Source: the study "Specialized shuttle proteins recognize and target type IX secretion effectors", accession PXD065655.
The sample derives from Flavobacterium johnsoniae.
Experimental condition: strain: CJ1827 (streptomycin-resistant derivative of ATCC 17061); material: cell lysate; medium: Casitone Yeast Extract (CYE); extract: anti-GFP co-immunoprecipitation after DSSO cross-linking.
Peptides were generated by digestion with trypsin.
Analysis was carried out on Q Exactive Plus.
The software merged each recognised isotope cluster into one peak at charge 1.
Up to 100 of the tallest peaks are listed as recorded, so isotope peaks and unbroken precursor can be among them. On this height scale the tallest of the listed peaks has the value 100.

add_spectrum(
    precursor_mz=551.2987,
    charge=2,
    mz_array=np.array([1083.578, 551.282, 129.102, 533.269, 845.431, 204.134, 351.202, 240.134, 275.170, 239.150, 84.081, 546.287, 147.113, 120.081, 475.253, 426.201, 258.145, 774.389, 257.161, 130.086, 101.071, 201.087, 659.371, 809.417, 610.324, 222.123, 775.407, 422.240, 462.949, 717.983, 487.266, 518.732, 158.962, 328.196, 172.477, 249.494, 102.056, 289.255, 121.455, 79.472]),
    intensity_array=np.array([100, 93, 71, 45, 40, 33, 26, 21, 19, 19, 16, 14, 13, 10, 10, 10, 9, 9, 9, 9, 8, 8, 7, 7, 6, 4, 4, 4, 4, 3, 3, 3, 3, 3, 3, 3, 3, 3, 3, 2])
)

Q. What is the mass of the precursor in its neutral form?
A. Take the m/z, subtract 1.00728, multiply what remains by 2, and you get 1100.583 Da.

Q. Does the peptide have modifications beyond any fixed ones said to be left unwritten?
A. Nope.

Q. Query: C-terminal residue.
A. K, lysine.

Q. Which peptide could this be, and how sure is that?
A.
* QKADLAAEQK (99%)

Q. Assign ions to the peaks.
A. 84.081: Imm-K-17, 101.071: a1, 102.056: Imm-E, 129.102: y1-18, 130.086: y1-17, 147.113: y1, 239.150: b2-18, 240.134: b2-17, 257.161: b2, 258.145: y2-17, 275.170: y2, 328.196: b3, 426.201: b4-17, 475.253: y4, 487.266: y9(2+), 546.287: y5, 610.324: b6-17, 659.371: y6, 774.389: y7, 809.417: b8-18, 845.431: y8